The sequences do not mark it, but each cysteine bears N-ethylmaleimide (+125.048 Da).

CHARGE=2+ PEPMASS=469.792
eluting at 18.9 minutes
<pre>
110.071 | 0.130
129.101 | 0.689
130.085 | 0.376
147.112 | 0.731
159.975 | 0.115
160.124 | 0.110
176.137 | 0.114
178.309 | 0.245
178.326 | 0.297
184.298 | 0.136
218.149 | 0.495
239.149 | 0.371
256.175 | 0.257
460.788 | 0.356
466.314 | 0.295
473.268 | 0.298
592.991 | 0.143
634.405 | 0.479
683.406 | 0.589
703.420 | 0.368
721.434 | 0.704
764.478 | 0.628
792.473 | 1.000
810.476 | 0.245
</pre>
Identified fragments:
y1-H2O: 129.101
y1-NH3: 130.085
y1: 147.112
y2: 218.149
b2-NH3: 239.149
b2: 256.175
precursor-H2O++: 460.788
b4: 466.314
y5: 473.268
b6: 634.405
y7: 683.406
b7-H2O: 703.420
b7: 721.434
a8: 764.478
b8: 792.473
Candidate sequences:
* VRPLPASAK, 99%
Modifications: none; Calculated monoisotopic mass: 937.5709 Da; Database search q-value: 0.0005; Order not fixed by the main ion series: V1-R2, P3-L4, P5-A6

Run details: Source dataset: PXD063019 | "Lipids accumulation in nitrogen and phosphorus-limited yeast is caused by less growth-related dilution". Species in the dataset: Yarrowia lipolytica and Rhodotorula toruloides. Cryomilled cells lysed in SDS, reduced, NEM-alkylated, methanol-chloroform precipitated, UPS2 spiked, LysC/trypsin digested, medium-pH reverse-phase fractionated into 24 fractions; label-free DDA on nLC-1200 with Orbitrap Fusion Lumos, 90-min gradient. Recorded for this sample: strain: IFO0880; material: cells; method: label-free data-dependent acquisition, Orbitrap Fusion Lumos. For digestion, trypsin was used. Which fragmentation method? HCD.